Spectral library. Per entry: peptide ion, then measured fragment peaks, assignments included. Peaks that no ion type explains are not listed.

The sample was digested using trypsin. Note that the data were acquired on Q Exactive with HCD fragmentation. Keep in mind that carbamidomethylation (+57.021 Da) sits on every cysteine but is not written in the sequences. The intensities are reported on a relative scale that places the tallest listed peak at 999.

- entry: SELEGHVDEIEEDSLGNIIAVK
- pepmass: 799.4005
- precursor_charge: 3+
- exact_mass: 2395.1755
| Mass | I(rel) | assignment |
| :--- | :--- | :--- |
| 189.087 | 216 | a_2 |
| 215.139 | 155 | internal EL-CO |
| 217.082 | 347 | b_2 |
| 241.081 | 202 | internal EE-H2O |
| 243.133 | 119 | internal EL |
| 246.181 | 180 | y_2 |
| 259.092 | 118 | internal EE |
| 285.155 | 224 | internal LGN |
| 317.218 | 401 | y_3 |
| 398.239 | 113 | internal LGNI |
| 430.302 | 276 | y_4 |
| 653.287 | 173 | b_6 |
| 657.428 | 134 | y_6 |
| 714.449 | 999 | y_7 |
| 752.355 | 211 | b_7 |
| 827.533 | 232 | y_8 |
| 867.382 | 201 | b_8 |
| 914.565 | 235 | y_9 |
| 968.429 | 93 | a_9 |
| 996.425 | 784 | b_9 |
| 1029.592 | 203 | y_10 |
| 1109.509 | 483 | b_10 |
| 1158.637 | 130 | y_11 |
| 1238.552 | 307 | b_11 |
| 1551.642 | 123 | b_14-H2O |
How sure: high

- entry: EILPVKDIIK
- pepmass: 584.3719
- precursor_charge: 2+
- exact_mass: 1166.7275
| Mass | I(rel) | assignment |
| :--- | :--- | :--- |
| 84.045 | 61 | immonium E-H2O |
| 84.081 | 244 | immonium K-NH3 |
| 86.097 | 999 | immonium L/I |
| 102.055 | 60 | a_1 |
| 129.102 | 340 | y_1-H2O |
| 130.086 | 165 | y_1-NH3 |
| 147.113 | 342 | y_1 |
| 169.133 | 149 | internal PV-CO |
| 197.128 | 122 | internal PV |
| 215.139 | 587 | a_2 |
| 225.123 | 82 | b_2-H2O |
| 243.133 | 406 | b_2 |
| 260.196 | 113 | y_2 |
| 406.765 | 262 | y_7++ |
| 440.250 | 65 | internal PVKD |
| 463.307 | 103 | y_8++ |
| 553.333 | 122 | internal PVKDI |
| 575.365 | 55 | parent-H2O++ |
| 616.401 | 67 | y_5 |
| 666.417 | 117 | internal PVKDII |
| 812.522 | 352 | y_7 |
| 925.608 | 73 | y_8 |
How sure: high